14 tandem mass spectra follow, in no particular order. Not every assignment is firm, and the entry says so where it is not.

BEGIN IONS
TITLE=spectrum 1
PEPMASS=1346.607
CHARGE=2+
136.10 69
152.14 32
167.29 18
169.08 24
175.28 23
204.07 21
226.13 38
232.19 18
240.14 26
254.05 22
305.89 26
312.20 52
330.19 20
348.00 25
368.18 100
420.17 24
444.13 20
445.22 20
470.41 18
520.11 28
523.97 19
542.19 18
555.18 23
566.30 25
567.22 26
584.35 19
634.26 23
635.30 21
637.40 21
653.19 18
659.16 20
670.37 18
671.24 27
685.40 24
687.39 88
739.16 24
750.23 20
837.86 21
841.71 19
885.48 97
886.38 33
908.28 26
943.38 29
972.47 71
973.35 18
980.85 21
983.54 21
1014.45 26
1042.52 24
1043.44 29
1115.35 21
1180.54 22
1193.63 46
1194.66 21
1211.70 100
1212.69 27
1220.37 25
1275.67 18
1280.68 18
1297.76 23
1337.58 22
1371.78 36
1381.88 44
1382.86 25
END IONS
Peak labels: none made
Likeliest peptide: not identified
Measured neutral mass: 2691.199 Da

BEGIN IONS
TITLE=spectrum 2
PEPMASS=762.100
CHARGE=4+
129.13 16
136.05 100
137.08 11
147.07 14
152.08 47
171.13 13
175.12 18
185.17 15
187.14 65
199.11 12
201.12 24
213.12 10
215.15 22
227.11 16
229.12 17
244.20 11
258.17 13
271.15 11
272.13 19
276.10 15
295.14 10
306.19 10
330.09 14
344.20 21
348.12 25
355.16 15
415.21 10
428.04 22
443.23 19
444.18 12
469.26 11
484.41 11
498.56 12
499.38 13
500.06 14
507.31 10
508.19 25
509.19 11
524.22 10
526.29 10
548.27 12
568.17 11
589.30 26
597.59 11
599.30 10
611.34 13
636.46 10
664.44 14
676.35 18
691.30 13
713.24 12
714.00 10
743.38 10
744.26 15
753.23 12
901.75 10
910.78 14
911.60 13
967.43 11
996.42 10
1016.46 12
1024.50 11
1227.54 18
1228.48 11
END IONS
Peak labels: none made
Likeliest peptide: unassigned
Measured neutral mass: 3044.371 Da

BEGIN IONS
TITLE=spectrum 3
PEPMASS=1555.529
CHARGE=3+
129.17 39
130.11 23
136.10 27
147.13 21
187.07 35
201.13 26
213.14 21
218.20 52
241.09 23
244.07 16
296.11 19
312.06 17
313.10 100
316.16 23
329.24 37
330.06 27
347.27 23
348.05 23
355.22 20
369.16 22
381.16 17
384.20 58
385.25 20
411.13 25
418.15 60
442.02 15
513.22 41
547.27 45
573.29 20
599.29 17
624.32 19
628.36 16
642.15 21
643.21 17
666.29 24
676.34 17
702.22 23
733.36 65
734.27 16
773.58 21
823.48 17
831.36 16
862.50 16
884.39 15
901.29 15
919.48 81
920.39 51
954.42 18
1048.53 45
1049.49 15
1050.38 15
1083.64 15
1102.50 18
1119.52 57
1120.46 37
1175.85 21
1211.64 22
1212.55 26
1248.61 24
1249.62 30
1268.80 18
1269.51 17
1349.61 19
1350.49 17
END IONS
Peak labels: none made
Likeliest peptide: no reliable match
Measured neutral mass: 4663.565 Da

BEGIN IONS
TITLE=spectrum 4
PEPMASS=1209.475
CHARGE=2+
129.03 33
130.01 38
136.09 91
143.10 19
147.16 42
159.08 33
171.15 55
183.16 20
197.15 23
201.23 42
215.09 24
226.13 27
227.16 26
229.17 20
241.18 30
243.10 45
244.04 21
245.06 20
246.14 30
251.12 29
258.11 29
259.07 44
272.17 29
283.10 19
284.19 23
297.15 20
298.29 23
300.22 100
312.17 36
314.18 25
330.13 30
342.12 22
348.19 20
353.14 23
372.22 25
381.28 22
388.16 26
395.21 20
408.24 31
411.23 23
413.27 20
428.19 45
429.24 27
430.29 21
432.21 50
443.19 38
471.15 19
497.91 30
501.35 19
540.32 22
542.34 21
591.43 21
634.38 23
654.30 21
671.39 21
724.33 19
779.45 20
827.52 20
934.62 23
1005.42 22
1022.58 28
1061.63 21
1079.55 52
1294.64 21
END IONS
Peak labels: none made
Likeliest peptide: unassigned
Measured neutral mass: 2416.935 Da

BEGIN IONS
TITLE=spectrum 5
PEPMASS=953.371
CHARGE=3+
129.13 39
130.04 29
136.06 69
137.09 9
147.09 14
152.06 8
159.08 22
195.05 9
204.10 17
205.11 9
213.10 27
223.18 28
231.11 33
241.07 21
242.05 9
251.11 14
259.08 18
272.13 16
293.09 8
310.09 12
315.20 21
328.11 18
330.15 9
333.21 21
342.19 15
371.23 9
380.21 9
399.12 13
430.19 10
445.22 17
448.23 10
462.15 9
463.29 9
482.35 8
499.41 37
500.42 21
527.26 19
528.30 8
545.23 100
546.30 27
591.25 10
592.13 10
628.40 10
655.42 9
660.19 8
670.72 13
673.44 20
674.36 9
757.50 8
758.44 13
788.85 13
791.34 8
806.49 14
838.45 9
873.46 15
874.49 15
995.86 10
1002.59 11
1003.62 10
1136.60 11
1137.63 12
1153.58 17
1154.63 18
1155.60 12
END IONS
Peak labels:
y1 +K 147.09
y2 +G 204.10
y3 +E 333.21
y4 +D 448.23
y5 +P 545.23
y6 +K 673.44
y8 +SL 873.46
y9 +E 1002.59
b2 +EE 259.08
y1-H2O 129.13
y3-H2O 315.20
y4-H2O 430.19
y5-H2O 527.26
b2-H2O 241.07
b3-H3PO4 328.11
a2 231.11
imm. Y 136.06
y5-H2O M+1 528.30
y5 M+1 546.30
Likeliest peptide: EES(+79.97)YESSGEHES(+79.97)LTMESLKPDEGK, probability 0.20 or EES(+79.97)YES(+79.97)SGEHESLTMESLKPDEGK, probability 0.15 or EESYES(+79.97)SGEHES(+79.97)LTMESLKPDEGK, probability 0.10 or EES(+79.97)YESS(+79.97)GEHESLTMESLKPDEGK, probability 0.10 or other, probability 0.45
Measured neutral mass: 2857.091 Da

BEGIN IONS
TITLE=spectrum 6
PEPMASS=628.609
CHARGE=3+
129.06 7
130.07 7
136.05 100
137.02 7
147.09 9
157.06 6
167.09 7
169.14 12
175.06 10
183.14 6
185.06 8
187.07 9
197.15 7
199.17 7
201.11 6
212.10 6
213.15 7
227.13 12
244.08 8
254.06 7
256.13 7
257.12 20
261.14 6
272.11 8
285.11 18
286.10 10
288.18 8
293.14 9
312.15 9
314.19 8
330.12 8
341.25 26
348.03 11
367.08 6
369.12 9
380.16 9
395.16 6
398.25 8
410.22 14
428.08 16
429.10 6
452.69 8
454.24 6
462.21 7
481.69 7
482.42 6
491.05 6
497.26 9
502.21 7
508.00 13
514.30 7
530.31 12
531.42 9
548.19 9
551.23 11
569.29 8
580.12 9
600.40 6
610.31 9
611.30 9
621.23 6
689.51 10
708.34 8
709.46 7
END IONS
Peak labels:
y1 +K 147.09
y3 +PP 341.25
y4 +S(+79.97) 508.00
y6 +LS 708.34
y8²⁺ +PV 452.69
b2 +SP 185.06
b3 +S 272.11
y2-NH3 227.13
y4-H3PO4 410.22
y5-H3PO4 497.26
y6-H3PO4 610.31
b2-H2O 167.09
b3-H2O 254.06
b4-H2O 369.12
b6-H3PO4 569.29
b8-H3PO4²⁺ 398.25
b10-H2O²⁺ 530.31
a2 157.06
y2 or a3 244.08
Likeliest peptide: SPSDLS(+79.97)PESPVLSS(+79.97)PPK, probability 0.60 or SPSDLSPES(+79.97)PVLSS(+79.97)PPK, probability 0.15 or SPSDLS(+79.97)PESPVLS(+79.97)SPPK, probability 0.10 or S(+79.97)PSDLSPESPVLSS(+79.97)PPK, probability 0.05
Taxon: Mus musculus | Measured neutral mass: 1882.805 Da

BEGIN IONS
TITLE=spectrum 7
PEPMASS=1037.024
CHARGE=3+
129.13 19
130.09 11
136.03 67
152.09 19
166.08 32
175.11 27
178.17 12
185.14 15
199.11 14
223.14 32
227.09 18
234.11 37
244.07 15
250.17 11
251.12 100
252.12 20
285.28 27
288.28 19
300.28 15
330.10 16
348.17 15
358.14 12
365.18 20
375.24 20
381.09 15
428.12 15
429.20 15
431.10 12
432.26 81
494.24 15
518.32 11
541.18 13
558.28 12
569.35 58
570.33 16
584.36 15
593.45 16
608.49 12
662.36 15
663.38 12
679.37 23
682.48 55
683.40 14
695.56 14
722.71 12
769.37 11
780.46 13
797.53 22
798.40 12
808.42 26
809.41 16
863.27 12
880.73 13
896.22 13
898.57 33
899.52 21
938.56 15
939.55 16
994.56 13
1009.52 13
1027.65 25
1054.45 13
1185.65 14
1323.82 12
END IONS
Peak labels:
y1 +R 175.11
y2 +L 288.28
y3 +S 375.24
y4 +G 432.26
y5 +H 569.35
y5²⁺ 285.28
y6 +L 682.48
y7 +D 797.53
y8 +T 898.57
y9 +E 1027.65
y11 +GT 1185.65
y11²⁺ 593.45
b2 +LH 251.12
b3 +N 365.18
b4 +E 494.24
b5 +N 608.49
b6 +A 679.37
b7 +E 808.42
b8 +M 939.55
b9 +D 1054.45
y9-H2O 1009.52
b3-NH3 348.17
b6-NH3 662.36
a2 223.14
y7-NH3 or a7 780.46
y5 M+1 570.33
y6 M+1 683.40
y7 M+1 798.40
b7 M+1 809.41
y8 M+1 899.52
Likeliest peptide: LHNENAEMDS(+79.97)DS(+79.97)S(+79.97)SS(+79.97)GTETDLHGSLR, probability 0.15 or LHNENAEMDSDS(+79.97)S(+79.97)S(+79.97)S(+79.97)GTETDLHGSLR, probability 0.15 or LHNENAEMDS(+79.97)DSS(+79.97)S(+79.97)S(+79.97)GTETDLHGSLR, probability 0.15 or LHNENAEMDS(+79.97)DS(+79.97)SS(+79.97)S(+79.97)GTETDLHGSLR, probability 0.10 or other, probability 0.45
Measured neutral mass: 3108.050 Da

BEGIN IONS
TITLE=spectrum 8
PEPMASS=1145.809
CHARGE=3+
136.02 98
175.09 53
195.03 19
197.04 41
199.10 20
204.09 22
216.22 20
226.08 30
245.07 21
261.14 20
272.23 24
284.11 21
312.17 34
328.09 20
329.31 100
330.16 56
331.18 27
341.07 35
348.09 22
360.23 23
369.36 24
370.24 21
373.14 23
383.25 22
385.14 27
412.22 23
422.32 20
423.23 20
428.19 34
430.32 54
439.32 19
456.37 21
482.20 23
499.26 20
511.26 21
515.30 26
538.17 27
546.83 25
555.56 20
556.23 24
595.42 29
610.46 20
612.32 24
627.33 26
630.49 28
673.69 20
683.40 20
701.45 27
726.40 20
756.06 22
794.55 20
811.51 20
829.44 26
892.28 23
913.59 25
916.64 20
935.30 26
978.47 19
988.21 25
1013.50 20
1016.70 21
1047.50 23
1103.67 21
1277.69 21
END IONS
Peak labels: none made
Likeliest peptide: none found
Measured neutral mass: 3434.405 Da

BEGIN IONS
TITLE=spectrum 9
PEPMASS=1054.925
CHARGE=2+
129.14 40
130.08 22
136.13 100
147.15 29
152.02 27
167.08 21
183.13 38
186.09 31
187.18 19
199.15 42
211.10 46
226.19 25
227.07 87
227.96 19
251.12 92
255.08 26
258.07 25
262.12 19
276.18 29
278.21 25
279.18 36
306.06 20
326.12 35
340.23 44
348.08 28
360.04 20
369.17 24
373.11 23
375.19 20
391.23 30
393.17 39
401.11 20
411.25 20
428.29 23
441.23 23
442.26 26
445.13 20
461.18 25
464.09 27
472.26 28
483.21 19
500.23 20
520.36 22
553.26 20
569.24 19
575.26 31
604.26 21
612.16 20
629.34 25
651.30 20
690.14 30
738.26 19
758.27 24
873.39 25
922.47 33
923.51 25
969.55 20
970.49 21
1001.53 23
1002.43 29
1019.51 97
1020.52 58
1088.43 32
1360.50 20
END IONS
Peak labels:
y1 +K 147.15
y2 +D 262.12
y3 +E 391.23
y4 +E 520.36
y5 +M 651.30
y6 +S 738.26
y8 +PS 922.47
y9 +P 1019.51
b2 +DY 279.18
b3 +N 393.17
b4 +A 464.09
y1-H2O 129.14
y3-H2O 373.11
y9-NH3 1002.43
y10-H3PO4 1088.43
b3-H2O 375.19
b6-H2O 604.26
a2 251.12
imm. Y 136.13
y9 M+1 1020.52
Likeliest peptide: DYNASASTIS(+79.97)PPSSMEEDK, probability 0.85 or DYNASAS(+79.97)TISPPSSMEEDK, probability 0.05 or DYNASAST(+79.97)ISPPSSMEEDK, probability 0.05
Backbone bonds with an ion: 11 of 18 | Taxon: Mus musculus | Measured neutral mass: 2107.835 Da

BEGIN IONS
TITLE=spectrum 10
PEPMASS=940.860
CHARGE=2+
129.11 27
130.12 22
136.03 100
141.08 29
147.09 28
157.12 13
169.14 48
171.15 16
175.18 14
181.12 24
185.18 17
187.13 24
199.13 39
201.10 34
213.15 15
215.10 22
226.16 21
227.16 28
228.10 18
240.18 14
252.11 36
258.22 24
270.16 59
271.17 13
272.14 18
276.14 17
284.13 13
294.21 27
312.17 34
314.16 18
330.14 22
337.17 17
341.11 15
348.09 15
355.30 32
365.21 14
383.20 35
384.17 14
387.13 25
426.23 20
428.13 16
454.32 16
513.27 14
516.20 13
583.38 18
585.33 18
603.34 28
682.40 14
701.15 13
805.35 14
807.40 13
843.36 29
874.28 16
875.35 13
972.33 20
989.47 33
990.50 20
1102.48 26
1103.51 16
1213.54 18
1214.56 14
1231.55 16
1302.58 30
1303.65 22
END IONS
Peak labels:
y1 +K 147.09
y2 +E 276.14
y5 +S(+79.97)EE 701.15
b2 +AP 169.14
b3 +T 270.16
b4 +L 383.20
b5 +A 454.32
b6 +E 583.38
y1-H2O 129.11
y2-H2O 258.22
y3-H2O 387.13
y4-H2O 516.20
y5-H3PO4 603.34
y7-H3PO4 805.35
y8-H3PO4 972.33
b3-H2O 252.11
b4-H2O 365.21
a2 141.08
a4 355.30
a5 426.23
Likeliest peptide: APTLAELDS(+79.97)SDS(+79.97)EEEK, probability 0.80 or APTLAELDSS(+79.97)DS(+79.97)EEEK, probability 0.15
Taxon: Mus musculus | Measured neutral mass: 1879.705 Da

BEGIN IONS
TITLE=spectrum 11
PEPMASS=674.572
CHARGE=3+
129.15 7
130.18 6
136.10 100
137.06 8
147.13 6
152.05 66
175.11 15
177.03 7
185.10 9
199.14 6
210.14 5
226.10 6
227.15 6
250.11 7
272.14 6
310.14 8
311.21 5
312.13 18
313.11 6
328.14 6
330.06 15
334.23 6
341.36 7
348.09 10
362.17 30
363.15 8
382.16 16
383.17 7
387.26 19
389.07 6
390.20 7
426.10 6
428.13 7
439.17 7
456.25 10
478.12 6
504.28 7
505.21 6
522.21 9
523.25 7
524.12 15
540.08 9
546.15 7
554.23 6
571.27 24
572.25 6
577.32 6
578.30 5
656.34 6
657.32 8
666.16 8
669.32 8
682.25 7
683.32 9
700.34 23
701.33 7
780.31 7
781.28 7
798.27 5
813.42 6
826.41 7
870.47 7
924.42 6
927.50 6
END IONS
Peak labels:
y1 +R 175.11
y3 +PD 387.26
y4 +S(+79.97) 554.23
y5 +D 669.32
y6 +E 798.27
b6 666.16
b17²⁺ 924.42
y2-H2O 272.14
y5-H3PO4 571.27
y6-H3PO4 700.34
y6-H2O 780.31
y7-H3PO4 813.42
y8-H3PO4 870.47
y9-H3PO4 927.50
b5-H3PO4 439.17
b7-H3PO4 683.32
y4-H3PO4 or y7²⁺ 456.25
y6-H3PO4 M+1 701.33
Likeliest peptide: GPS(+79.97)SQEDESGGLEDS(+79.97)PDR, probability 0.40 or GPSS(+79.97)QEDESGGLEDS(+79.97)PDR, probability 0.35 or GPSSQEDES(+79.97)GGLEDS(+79.97)PDR, probability 0.25
Taxon: Mus musculus | Measured neutral mass: 2020.694 Da

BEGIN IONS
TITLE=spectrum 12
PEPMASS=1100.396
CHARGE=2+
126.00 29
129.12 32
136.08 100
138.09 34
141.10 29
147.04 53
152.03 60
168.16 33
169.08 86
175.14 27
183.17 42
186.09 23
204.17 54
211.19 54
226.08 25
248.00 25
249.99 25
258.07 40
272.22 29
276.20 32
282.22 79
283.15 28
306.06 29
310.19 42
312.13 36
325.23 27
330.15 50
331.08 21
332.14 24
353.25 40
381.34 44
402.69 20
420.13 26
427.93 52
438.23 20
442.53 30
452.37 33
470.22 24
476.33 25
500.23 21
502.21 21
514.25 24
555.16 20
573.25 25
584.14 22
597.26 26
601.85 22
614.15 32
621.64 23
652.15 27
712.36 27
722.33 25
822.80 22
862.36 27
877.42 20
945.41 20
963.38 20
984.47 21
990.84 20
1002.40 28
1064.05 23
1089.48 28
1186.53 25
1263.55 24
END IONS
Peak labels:
y1 +K 147.04
y2 +E 276.20
y6 722.33
b2 +AP 169.08
b3 +L 282.22
b4 +V 381.34
b5 +A 452.37
y1-H2O 129.12
y9-H3PO4 963.38
b11-H3PO4 984.47
a2 141.10
a4 353.25
Likeliest peptide: APLVASDSSS(+79.97)SGGS(+79.97)DSEDDEK, probability 0.15 or APLVASDSSSS(+79.97)GGS(+79.97)DSEDDEK, probability 0.10 or APLVAS(+79.97)DSSSSGGS(+79.97)DSEDDEK, probability 0.10 or APLVASDSS(+79.97)SSGGS(+79.97)DSEDDEK, probability 0.10 or other, probability 0.55
Measured neutral mass: 2198.777 Da

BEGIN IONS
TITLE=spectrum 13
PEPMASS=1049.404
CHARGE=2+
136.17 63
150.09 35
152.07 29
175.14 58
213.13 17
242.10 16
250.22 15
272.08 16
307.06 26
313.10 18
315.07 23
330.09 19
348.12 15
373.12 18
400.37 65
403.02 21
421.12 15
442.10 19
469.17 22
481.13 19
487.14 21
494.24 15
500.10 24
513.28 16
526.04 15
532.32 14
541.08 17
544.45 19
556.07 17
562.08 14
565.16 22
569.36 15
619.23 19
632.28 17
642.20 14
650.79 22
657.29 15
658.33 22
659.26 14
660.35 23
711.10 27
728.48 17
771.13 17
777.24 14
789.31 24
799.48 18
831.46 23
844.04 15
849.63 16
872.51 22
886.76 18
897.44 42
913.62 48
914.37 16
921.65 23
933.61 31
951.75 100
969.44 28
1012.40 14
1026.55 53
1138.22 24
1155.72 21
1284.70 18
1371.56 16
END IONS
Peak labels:
y1 +R 175.14
y3 +PK 400.37
y7 897.44
y7-H3PO4 799.48
y9-H3PO4 1026.55
y10-H3PO4 1155.72
y11-H3PO4 1284.70
y12-H3PO4 1371.56
b4-H3PO4 315.07
a5 500.10
b17-H3PO4²⁺ or y8-H3PO4 913.62
Likeliest peptide: S(+79.97)ASSDTSEELNSQDS(+79.97)PKR, probability 0.30 or SAS(+79.97)SDTSEELNSQDS(+79.97)PKR, probability 0.30 or SASS(+79.97)DTSEELNSQDS(+79.97)PKR, probability 0.15 or SASSDTS(+79.97)EELNSQDS(+79.97)PKR, probability 0.10
Taxon: Mus musculus | Measured neutral mass: 2096.793 Da

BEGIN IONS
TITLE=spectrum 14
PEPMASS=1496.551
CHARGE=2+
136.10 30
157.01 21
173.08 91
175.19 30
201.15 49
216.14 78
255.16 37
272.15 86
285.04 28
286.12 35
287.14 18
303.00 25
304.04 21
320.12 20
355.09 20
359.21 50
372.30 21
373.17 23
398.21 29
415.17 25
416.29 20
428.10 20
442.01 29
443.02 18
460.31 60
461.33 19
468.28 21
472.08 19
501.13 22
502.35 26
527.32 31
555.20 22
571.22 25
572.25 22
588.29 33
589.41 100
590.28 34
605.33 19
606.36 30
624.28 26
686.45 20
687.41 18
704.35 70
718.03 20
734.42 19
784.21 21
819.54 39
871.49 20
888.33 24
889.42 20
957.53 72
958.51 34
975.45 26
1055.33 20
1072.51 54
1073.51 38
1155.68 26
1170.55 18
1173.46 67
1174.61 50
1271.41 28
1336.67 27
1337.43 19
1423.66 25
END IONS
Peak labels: none made
Likeliest peptide: no peptide assigned
Measured neutral mass: 2991.087 Da

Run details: The sample analysed here came from Mus musculus. The data come from Orbitrap Fusion Lumos. Fragments were measured at unit resolution, so match them within 0.5 m/z.